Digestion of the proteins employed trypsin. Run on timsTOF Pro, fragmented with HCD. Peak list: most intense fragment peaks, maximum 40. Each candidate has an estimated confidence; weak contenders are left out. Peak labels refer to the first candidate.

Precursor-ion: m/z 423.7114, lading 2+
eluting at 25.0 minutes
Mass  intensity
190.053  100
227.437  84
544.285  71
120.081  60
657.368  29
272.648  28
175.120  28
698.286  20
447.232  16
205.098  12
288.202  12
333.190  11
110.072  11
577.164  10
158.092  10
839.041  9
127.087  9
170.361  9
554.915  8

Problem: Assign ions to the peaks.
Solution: 175.120 y(1) | 333.190 y(3) | 447.232 y(4) | 544.285 y(5) | 272.648 y(5)^2 | 657.368 y(6) | 190.053 b(1) | 158.092 y(1)-NH3

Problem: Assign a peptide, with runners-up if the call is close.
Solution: [Acetyl]-M[Oxidation]LPNTGR (99%)

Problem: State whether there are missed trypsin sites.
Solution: No missed cleavages.